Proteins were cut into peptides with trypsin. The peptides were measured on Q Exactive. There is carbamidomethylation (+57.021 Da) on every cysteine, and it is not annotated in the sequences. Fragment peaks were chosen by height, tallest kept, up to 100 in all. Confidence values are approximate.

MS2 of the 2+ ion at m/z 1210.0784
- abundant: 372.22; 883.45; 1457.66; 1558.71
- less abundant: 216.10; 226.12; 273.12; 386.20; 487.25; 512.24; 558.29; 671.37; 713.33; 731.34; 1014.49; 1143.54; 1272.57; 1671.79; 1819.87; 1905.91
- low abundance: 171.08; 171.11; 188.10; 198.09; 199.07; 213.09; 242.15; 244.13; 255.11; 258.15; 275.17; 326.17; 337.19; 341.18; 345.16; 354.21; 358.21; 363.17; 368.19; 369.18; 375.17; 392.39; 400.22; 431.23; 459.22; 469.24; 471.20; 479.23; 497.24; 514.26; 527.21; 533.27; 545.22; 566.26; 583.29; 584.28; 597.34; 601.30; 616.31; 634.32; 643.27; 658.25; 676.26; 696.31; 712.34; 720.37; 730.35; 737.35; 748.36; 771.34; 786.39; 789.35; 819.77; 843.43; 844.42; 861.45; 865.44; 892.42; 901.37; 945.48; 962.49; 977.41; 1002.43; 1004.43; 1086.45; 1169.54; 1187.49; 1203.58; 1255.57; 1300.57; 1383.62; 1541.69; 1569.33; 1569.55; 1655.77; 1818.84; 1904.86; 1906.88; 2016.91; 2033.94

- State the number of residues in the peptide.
  It contains 22 residues.

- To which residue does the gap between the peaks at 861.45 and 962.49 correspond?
  The step is 101.04; threonine (T) has residue mass 101.05 and matches it.

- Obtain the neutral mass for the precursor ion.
  A neutral mass of 2418.142 Da follows from (m/z − 1.00728) × 2.

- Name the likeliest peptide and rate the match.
  NTGIQSFITGQEEMPDIADPQK, high

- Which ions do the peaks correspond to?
  171.11 -> int. GI; 188.10 -> a2; 198.09 -> b2-H2O; 199.07 -> b2-NH3; 213.09 -> int. PD; 216.10 -> b2; 226.12 -> int. PQ; 242.15 -> int. IQ; 255.11 -> b3-H2O; 258.15 -> y2-NH3; 273.12 -> b3; 275.17 -> y2; 326.17 -> int. PDI; 345.16 -> int. QSF-H2O; 354.21 -> y3-H2O; 358.21 -> a4; 363.17 -> int. QSF; 368.19 -> b4-H2O; 369.18 -> b4-NH3; 372.22 -> y3; 386.20 -> b4; 400.22 -> int. TGIQ; 469.24 -> y4-H2O; 487.25 -> y4; 497.24 -> b5-NH3; 512.24 -> int. PDIAD; 514.26 -> b5; 558.29 -> y5; 583.29 -> b6-H2O; 601.30 -> b6; 671.37 -> y6; 720.37 -> a7; 730.35 -> b7-H2O; 731.34 -> b7-NH3; 748.36 -> b7; 771.34 -> y14-NH3²⁺; 786.39 -> y7; 843.43 -> b8-H2O; 844.42 -> b8-NH3; 861.45 -> b8; 865.44 -> y8-H2O; 883.45 -> y8; 945.48 -> b9-NH3; 962.49 -> b9; 1014.49 -> y9; 1143.54 -> y10; 1272.57 -> y11; 1383.62 -> y12-NH3; 1457.66 -> y13; 1541.69 -> y14-NH3; 1558.71 -> y14; 1671.79 -> y15; 1818.84 -> y16; 1905.91 -> y17; 2016.91 -> y18-NH3; 2033.94 -> y18

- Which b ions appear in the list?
  b2, b3, b4, b5, b6, b7, b8 and b9.

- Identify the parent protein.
  Oxaloacetate decarboxylase beta chain 1 (oadB, A0A0B7GYH1, Treponema phagedenis), residues 73 to 94.

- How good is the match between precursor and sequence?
  By calculation the m/z is 1210.0759, which means an error of +2.0 ppm.